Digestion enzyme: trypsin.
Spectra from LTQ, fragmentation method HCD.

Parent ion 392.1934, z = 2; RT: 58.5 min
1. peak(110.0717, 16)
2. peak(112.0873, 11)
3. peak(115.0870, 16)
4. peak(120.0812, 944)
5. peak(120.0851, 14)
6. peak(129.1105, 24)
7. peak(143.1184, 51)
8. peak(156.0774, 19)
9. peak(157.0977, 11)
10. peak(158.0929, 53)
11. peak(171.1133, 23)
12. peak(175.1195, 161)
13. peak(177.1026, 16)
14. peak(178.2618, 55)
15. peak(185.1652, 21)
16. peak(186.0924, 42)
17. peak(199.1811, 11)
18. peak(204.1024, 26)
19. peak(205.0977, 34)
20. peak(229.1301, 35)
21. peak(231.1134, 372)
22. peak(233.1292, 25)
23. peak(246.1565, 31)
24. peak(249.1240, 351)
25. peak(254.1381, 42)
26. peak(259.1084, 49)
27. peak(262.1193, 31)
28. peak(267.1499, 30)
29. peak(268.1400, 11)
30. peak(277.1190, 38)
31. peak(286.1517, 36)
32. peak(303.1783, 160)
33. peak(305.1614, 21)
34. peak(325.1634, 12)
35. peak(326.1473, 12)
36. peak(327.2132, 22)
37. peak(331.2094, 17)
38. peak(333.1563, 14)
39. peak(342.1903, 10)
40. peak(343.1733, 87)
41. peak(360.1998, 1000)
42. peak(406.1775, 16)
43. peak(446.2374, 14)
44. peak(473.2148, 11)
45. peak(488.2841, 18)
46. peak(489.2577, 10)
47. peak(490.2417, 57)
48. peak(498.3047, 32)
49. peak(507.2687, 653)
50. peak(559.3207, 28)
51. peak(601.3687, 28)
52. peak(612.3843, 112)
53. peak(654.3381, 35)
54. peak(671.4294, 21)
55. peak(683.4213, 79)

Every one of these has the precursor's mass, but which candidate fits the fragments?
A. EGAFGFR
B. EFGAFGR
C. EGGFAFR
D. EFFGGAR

D
Ion matches (b and y): 2 for A, 5 for B, 2 for C and 8 for D.

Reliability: confident, 99%
Fragment ions: 175.1195 (y1) | 246.1565 (y2) | 303.1783 (y3) | 360.1998 (y4) | 507.2687 (y5) | 254.1381 (y5++) | 654.3381 (y6) | 277.1190 (b2) | 158.0929 (y1-NH3) | 229.1301 (y2-NH3) | 286.1517 (y3-NH3) | 342.1903 (y4-H2O) | 343.1733 (y4-NH3) | 490.2417 (y5-NH3) | 259.1084 (b2-H2O) | 406.1775 (b3-H2O) | 249.1240 (a2) | 177.1026 (internal FG-CO) | 205.0977 (internal FG) | 262.1193 (internal FGG) | 333.1563 (internal FGGA) | 112.0873 (imm R-NH3) | 120.0812 (imm F)